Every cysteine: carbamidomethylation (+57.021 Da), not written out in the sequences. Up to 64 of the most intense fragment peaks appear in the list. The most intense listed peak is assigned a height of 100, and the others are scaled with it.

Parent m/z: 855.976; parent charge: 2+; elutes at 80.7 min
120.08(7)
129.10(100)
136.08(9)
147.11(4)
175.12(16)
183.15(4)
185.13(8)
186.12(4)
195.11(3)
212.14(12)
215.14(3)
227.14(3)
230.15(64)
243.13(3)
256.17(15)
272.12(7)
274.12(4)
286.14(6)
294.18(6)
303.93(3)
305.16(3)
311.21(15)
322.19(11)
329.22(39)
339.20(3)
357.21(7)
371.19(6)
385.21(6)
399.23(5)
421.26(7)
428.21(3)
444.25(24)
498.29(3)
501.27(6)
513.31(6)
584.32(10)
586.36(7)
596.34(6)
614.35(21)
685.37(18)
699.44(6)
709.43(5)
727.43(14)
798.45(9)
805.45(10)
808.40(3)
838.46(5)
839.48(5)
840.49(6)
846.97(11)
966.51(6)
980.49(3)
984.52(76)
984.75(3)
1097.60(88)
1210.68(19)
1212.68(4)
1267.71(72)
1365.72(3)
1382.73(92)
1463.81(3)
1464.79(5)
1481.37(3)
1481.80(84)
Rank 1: TKVDGLLEGLTYVFR (firm)
Modified residues: none | Explained intensity: 78% | Cleavages seen: 13 of 14 | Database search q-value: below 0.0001 | Protein match: Titin (Ttn, A2ASS6) | Residues: 16750-16764 | Taxon: Mus musculus | Neutral mass: 1709.937 Da
Labelled peaks: immonium F 120.08; immonium Y 136.08; y1 175.12; b2-H2O 212.14; internal LT 215.14; b2 230.15; internal LE 243.13; internal VDG 272.12; internal DGL 286.14; y2-NH3 305.16; b3-H2O 311.21; y2 322.19; b3 329.22; internal VDGL 385.21; internal DGLL 399.23; y3 421.26; b4 444.25; b5 501.27; y4 584.32; a6 586.36; b6-H2O 596.34; b6 614.35; y5 685.37; a7 699.44; b7-H2O 709.43; b7 727.43; y6 798.45; y14²⁺ 805.45; prec-H2O²⁺ 846.97; y8-H2O 966.51; y8 984.52; y9 1097.60; y10 1210.68; y11 1267.71; y12 1382.73; y13 1481.80

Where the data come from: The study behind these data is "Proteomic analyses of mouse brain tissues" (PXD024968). The sample is from Mus musculus. The digesting enzyme was trypsin. The fragmentation method was HCD, and the measurements were made on Q Exactive HF.